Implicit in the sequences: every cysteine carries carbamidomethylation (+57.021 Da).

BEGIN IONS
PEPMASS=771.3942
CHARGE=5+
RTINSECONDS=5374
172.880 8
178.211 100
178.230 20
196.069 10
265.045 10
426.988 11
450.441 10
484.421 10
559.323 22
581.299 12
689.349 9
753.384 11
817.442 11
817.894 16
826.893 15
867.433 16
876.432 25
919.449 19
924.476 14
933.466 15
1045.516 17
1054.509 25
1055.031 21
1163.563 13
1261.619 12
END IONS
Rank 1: EVADEVTRPRPSGEEVLQDIQVMLK[GG]SDASPSSIR
Conf.: toss-up, 60%
Neutral mass: 3851.935 Da
Assigned peaks: y5 559.323, y9 919.449, y10²⁺ 581.299, b15²⁺ 826.893, b16²⁺ 876.432, b19²⁺ 1054.509, b13-NH3²⁺ 689.349, b14-H2O²⁺ 753.384, b15-H2O²⁺ 817.894, b16-H2O²⁺ 867.433, b17-NH3²⁺ 924.476, b19-H2O²⁺ 1045.516

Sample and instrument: The sample originates from Homo sapiens. Peptides were generated by digestion with trypsin. Data were collected with HCD fragmentation on Orbitrap Fusion Lumos.